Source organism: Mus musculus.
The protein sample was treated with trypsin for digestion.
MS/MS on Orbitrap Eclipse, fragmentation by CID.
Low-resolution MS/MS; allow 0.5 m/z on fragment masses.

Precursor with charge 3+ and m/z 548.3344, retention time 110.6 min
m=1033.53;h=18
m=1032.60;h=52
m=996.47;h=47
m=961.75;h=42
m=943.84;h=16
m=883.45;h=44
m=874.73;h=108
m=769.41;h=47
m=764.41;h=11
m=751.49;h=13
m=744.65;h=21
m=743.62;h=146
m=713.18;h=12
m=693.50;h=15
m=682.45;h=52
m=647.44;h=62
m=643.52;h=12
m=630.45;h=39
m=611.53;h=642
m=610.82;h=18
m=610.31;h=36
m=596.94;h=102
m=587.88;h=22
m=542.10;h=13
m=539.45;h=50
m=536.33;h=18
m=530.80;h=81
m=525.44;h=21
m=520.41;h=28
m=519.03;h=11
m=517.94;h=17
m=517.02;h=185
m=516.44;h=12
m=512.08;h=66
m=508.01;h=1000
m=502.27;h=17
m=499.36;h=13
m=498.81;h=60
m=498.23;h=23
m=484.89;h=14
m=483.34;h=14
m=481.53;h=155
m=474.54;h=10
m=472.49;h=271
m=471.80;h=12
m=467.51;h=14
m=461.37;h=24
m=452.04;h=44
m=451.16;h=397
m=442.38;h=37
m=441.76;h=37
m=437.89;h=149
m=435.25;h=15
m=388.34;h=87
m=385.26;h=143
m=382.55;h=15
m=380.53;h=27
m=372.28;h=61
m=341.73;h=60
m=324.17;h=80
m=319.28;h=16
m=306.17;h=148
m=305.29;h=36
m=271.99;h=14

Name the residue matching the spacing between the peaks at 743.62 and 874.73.
A gap of 131.11 fits methionine (M), residue mass 131.04.

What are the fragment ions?
306.17,y2^2+
341.73,y3^2+
372.28,b4^2+
385.26,y4^2+
437.89,b5^2+
441.76,y5-18^2+
451.16,y1 or y5^2+
472.49,b6-18^2+
481.53,b6^2+
517.02,b7^2+
587.88,b8-18^2+
596.94,b8^2+
611.53,y2
630.45,b3
682.45,y3
743.62,b4
744.65,b4 M+1
769.41,y4
874.73,b5
883.45,y5-17
961.75,b6
1032.60,b7
1033.53,b7 M+1

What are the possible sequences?
[TMTpro]-VLLLMSAC[Carbamidomethyl]K[TMTpro] (99%)